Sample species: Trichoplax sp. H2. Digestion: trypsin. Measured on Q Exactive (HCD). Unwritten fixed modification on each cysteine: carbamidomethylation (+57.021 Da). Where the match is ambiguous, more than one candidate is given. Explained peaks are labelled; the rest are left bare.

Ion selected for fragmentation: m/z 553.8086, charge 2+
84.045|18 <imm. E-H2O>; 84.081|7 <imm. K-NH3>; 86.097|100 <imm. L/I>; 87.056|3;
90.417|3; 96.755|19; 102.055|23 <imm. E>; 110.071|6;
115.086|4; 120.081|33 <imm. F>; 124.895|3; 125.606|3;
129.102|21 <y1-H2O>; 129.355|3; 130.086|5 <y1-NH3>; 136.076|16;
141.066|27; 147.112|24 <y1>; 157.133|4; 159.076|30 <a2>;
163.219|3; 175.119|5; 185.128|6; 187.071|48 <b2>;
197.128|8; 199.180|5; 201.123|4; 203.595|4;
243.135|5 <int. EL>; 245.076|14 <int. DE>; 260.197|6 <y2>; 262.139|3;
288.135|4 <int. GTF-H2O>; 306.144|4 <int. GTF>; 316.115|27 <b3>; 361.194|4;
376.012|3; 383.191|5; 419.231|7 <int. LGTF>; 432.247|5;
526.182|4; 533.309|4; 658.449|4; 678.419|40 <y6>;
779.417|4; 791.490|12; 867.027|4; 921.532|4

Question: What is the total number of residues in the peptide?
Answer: Length: 10 residues.

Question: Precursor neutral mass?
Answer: 1105.603 Da, calculated as (m/z − 1.00728) × 2.

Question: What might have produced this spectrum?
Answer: ADELGTFLLK
Estimated confidence: near certain, 99%

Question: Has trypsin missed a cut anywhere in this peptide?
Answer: Zero missed sites.

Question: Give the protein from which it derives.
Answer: Alanine--glyoxylate aminotransferase 2, mitochondrial (TRIADDRAFT_63204, B3RJD8, Trichoplax adhaerens), residues 359 to 368.

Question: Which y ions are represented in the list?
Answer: y1, y2 and y6.